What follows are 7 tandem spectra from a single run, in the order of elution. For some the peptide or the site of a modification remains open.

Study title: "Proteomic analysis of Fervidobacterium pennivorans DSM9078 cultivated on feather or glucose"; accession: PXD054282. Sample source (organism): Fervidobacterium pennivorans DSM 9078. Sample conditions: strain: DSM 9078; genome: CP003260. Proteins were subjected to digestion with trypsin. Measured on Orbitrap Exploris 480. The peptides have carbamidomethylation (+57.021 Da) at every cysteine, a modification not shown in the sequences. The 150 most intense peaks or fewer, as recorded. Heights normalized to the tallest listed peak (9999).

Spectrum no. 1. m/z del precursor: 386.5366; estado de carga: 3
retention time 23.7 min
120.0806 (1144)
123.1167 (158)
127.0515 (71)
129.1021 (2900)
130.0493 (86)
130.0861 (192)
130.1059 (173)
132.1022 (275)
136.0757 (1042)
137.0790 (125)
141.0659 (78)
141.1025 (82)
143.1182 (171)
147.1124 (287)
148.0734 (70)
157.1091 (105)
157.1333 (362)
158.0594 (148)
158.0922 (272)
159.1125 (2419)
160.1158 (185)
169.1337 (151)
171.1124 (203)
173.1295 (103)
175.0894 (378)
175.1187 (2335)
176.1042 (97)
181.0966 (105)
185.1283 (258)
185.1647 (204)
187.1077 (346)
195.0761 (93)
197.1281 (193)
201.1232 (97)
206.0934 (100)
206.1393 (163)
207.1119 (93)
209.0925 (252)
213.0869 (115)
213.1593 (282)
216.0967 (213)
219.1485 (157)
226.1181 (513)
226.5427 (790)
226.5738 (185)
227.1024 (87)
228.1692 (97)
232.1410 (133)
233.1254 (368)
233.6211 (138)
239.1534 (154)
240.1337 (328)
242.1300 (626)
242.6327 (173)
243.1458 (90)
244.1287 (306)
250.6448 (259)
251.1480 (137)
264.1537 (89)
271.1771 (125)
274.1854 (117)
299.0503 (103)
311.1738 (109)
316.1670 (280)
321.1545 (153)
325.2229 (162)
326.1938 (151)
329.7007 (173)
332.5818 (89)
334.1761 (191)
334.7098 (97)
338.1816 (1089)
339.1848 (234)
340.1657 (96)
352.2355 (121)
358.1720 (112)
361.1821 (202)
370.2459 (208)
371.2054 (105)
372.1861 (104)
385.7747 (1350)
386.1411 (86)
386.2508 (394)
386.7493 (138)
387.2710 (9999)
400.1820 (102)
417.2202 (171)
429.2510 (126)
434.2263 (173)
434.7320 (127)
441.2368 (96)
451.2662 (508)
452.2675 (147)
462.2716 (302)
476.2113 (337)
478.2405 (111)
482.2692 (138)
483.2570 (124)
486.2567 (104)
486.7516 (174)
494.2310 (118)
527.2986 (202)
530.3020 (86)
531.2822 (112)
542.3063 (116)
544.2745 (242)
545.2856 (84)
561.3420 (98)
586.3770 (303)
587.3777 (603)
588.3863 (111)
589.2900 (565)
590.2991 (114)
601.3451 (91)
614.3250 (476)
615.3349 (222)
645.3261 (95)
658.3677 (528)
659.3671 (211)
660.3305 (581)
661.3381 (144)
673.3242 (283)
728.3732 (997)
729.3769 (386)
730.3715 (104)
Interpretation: SVDKNYIYR - highly likely
Precursor neutral mass: 1156.588 Da
Residues the ladder does not order: S1-V2, D3-K4
Marked peaks: 159.1125 a_2, 175.1187 y_1, 338.1816 y_2, 136.0757 Y immonium, 728.3732 y_5, 451.2662 y_3, 614.3250 y_4, 729.3769 y_5 isotope, 187.1077 b_2, 158.0922 y_1-17, 544.2745 b_5, 339.1848 y_2 isotope, 160.1158 a_2 isotope, 321.1545 y_2-17, 452.2675 y_3 isotope, 137.0790 Y immonium isotope, 358.1720 internal DKN, 157.1091 y_1-18

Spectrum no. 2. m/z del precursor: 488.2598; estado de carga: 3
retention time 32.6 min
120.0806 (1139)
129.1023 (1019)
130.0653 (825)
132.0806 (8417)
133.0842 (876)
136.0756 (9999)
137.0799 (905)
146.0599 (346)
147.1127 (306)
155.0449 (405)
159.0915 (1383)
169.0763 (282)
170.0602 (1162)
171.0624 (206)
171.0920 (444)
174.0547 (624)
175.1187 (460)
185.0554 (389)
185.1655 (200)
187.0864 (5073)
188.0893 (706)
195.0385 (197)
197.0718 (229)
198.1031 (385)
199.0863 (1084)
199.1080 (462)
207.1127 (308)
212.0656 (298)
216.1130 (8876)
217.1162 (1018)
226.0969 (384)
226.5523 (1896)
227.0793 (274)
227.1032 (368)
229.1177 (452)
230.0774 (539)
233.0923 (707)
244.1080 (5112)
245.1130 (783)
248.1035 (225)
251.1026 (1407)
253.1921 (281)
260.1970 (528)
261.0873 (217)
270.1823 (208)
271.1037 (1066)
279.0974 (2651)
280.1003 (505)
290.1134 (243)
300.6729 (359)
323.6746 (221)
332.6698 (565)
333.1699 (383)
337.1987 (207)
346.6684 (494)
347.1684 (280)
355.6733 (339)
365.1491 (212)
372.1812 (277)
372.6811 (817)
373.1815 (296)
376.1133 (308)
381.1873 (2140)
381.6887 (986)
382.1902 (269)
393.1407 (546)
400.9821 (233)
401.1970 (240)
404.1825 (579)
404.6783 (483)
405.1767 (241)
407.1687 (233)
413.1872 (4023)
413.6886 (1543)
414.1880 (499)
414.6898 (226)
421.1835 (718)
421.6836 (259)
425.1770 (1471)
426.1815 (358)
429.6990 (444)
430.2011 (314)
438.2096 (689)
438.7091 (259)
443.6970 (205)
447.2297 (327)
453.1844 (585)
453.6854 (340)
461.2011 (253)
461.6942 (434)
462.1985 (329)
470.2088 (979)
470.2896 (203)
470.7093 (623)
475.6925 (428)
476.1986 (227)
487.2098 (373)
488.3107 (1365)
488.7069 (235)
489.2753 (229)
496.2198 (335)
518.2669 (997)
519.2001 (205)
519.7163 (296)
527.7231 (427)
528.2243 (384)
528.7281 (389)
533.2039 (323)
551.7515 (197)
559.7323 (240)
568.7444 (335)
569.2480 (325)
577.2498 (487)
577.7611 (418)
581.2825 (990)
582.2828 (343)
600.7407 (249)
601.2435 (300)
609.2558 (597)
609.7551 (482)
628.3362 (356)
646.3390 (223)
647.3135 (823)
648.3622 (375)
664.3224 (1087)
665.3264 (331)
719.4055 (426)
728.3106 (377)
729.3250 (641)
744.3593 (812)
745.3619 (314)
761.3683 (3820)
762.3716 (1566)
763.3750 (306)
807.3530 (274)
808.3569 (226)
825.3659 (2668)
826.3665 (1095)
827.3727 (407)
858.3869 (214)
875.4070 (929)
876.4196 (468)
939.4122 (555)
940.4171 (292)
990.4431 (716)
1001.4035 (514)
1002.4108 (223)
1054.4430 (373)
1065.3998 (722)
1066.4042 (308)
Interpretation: KTGLTFAPEAGSQR - about even
Precursor neutral mass: 1461.758 Da
Marked peaks: 120.0806 F immonium, 518.2669 y_5, 647.3135 y_6, 372.6811 y_7^2, 744.3593 y_7, 175.1187 y_1, 719.4055 b_7, 648.3622 b_6, 447.2297 y_4, 745.3619 y_7 isotope, 373.1815 y_7^2 isotope

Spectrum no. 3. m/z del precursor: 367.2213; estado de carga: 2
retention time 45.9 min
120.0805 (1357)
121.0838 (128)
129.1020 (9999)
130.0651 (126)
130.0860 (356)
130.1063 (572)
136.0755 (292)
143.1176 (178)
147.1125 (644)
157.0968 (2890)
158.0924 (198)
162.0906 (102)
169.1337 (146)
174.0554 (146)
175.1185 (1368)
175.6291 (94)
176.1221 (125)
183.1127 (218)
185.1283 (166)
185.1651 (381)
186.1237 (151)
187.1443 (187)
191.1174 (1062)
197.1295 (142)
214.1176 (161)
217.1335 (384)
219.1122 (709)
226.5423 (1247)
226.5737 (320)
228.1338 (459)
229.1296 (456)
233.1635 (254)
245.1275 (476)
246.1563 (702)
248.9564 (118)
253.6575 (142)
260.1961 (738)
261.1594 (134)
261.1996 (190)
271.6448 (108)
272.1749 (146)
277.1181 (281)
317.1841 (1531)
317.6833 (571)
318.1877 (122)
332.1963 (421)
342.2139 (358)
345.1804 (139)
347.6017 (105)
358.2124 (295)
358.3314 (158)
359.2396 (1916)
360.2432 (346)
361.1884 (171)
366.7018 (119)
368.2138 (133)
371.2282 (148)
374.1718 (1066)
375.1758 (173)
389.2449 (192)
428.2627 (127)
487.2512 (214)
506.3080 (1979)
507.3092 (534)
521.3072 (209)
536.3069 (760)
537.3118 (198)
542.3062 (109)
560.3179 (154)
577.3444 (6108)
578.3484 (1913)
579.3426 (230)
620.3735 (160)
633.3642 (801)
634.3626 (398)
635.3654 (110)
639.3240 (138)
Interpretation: GVAFLAR - more likely than not
Precursor neutral mass: 732.428 Da
Marked peaks: 129.1020 a_2, 577.3444 y_5, 157.0968 b_2, 506.3080 y_4, 359.2396 y_3, 578.3484 y_5 isotope, 175.1185 y_1, 120.0805 F immonium, 191.1174 internal AF-28, 219.1122 internal AF, 246.1563 y_2, 130.1063 a_2 isotope, 507.3092 y_4 isotope, 228.1338 b_3, 229.1296 y_2-17, 332.1963 internal AFL, 342.2139 y_3-17, 360.2432 y_3 isotope, 358.2124 p-18^2, 233.1635 internal FL-28, 158.0924 y_1-17, 185.1283 internal LA, 560.3179 y_5-17, 253.6575 y_4^2, 261.1594 internal FL, 121.0838 F immonium isotope, 176.1221 y_1 isotope

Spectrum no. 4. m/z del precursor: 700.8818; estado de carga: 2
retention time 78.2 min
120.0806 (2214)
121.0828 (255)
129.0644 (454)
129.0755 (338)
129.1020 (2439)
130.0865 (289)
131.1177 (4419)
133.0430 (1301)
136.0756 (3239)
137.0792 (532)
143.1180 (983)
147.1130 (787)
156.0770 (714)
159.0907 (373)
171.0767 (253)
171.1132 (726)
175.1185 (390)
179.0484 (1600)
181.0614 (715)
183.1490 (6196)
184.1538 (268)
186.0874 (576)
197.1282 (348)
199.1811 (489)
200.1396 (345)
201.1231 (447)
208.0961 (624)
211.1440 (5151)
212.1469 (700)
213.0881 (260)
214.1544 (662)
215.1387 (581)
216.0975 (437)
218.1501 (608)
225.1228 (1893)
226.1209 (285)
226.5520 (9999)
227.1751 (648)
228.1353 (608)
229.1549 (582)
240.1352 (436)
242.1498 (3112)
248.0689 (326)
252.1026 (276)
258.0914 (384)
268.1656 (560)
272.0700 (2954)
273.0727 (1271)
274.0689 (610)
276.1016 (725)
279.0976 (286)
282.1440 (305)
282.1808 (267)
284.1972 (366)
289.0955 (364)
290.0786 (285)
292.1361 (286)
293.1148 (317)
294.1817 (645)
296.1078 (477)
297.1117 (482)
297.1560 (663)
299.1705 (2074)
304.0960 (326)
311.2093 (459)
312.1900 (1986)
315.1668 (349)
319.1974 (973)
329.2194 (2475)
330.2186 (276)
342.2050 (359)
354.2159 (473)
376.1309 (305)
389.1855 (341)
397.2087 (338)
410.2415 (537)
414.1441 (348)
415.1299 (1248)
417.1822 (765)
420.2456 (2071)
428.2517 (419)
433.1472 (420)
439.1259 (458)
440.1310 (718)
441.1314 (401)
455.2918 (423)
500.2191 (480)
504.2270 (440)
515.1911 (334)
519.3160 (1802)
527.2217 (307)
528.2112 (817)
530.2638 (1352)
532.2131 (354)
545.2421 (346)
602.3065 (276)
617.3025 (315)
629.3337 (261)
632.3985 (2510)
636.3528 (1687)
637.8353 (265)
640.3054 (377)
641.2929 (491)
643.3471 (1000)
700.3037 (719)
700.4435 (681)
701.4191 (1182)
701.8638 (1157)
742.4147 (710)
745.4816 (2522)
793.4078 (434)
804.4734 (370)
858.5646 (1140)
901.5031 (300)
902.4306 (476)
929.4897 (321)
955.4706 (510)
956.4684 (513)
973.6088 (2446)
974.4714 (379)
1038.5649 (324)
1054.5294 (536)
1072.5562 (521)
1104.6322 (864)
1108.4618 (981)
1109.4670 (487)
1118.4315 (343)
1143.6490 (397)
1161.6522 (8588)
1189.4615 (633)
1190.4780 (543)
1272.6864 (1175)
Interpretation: unknown
Precursor neutral mass: 1399.749 Da

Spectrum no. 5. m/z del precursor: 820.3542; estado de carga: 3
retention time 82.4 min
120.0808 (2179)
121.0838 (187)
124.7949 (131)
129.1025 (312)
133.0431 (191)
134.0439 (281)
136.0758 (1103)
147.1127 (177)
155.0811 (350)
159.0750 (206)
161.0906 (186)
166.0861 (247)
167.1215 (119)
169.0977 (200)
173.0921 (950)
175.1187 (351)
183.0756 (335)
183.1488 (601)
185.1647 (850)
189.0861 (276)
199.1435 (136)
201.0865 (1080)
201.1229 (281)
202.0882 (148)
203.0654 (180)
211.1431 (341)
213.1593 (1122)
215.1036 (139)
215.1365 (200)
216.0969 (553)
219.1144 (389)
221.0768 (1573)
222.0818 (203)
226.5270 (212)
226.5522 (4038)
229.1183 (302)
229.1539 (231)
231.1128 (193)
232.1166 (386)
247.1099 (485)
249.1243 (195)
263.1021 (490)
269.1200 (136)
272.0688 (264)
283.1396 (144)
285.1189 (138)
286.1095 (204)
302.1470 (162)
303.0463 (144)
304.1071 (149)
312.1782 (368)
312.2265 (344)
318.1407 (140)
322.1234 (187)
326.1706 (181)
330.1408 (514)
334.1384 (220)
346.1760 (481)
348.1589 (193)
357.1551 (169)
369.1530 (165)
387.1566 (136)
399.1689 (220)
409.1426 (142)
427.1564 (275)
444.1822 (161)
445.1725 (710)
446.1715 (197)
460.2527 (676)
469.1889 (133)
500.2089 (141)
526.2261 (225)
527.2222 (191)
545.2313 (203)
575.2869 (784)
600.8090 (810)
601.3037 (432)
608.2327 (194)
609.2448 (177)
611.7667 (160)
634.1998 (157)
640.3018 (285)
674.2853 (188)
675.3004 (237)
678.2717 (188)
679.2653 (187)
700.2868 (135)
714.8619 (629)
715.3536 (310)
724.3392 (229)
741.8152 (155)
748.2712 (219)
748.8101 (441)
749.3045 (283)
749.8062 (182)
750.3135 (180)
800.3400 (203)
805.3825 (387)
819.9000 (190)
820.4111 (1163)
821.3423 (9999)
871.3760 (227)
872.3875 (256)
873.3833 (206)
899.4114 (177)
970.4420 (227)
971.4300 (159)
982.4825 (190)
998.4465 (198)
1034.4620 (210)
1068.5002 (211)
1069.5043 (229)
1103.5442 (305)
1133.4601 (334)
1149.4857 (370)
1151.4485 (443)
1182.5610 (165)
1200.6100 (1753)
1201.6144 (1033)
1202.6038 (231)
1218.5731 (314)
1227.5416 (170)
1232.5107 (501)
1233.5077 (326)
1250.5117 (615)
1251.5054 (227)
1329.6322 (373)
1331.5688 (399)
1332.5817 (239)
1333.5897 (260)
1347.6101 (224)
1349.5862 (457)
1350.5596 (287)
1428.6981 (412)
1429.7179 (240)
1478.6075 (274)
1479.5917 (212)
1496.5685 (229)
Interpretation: no confident match
Precursor neutral mass: 2458.041 Da

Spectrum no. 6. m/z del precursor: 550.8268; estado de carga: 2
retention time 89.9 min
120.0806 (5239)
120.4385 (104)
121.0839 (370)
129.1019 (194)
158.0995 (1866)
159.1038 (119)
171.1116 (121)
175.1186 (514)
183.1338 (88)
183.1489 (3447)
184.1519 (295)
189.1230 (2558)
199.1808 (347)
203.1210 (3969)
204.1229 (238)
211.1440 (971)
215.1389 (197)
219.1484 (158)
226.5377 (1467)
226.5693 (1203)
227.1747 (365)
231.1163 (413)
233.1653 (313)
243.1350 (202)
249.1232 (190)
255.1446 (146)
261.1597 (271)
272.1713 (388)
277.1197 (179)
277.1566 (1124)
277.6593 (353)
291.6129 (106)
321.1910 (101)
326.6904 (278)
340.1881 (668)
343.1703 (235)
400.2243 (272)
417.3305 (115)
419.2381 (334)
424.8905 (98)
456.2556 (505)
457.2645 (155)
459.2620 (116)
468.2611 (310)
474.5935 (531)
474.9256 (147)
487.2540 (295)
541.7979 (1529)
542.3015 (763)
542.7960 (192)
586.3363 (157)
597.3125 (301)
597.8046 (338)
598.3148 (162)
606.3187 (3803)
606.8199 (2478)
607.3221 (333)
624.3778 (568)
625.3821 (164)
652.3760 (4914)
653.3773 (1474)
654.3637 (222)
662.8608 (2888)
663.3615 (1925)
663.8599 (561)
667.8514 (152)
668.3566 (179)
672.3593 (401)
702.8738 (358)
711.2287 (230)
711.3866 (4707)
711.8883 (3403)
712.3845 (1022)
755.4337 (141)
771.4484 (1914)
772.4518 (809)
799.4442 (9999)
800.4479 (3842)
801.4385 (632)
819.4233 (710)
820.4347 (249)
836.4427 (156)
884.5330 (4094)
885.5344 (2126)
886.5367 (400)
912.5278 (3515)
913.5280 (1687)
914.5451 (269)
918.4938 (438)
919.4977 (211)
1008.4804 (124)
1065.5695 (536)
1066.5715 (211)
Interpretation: unknown
Precursor neutral mass: 1099.639 Da

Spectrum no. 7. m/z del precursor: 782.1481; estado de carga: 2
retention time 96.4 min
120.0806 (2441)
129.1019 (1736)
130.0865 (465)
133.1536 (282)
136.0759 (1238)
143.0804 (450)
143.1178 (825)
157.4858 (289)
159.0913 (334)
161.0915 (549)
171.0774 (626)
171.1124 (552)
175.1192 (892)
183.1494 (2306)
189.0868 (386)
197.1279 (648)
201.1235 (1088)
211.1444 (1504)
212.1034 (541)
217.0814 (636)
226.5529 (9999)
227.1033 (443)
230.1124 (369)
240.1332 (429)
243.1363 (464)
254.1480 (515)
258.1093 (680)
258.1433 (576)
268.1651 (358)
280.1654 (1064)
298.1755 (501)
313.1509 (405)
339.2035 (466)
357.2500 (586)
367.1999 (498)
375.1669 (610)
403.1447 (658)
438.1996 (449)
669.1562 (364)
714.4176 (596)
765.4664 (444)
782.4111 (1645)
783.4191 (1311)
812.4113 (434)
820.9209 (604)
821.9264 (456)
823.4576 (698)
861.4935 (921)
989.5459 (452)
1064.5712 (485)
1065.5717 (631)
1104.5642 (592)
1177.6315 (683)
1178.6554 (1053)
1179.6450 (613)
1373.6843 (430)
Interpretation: unassigned
Precursor neutral mass: 1562.282 Da